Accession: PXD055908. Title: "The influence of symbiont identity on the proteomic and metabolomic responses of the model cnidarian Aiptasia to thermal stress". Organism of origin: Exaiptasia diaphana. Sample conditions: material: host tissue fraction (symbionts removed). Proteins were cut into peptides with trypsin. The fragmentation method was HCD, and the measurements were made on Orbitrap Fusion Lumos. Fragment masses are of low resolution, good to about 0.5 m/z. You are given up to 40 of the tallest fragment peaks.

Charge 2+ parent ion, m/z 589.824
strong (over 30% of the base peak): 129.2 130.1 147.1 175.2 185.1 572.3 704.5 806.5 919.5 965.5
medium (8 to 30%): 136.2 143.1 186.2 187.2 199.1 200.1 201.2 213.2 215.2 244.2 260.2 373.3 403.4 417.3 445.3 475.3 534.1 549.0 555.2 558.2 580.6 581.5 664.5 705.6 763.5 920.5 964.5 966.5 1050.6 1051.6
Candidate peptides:
1. KGSSDPYAIIK (prob. 99%)
Modifications: none | Chemical formula: C53H87N13O17 | Intensity explained: 51% | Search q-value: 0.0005 | Neutral mass: 1177.633 Da | Stretches of unproven order: S3-D5, Y7-A8
Annotated peaks: 129.2 = y1-H2O, 136.2 = imm Y, 147.1 = y1, 186.2 = b2, 260.2 = y2, 373.3 = y3, 475.3 = b5, 555.2 = b6-NH3, 572.3 = b6, 704.5 = y6, 705.6 = y6 13C, 806.5 = b8, 919.5 = b9, 920.5 = b9 13C, 1050.6 = y10, 1051.6 = y10 13C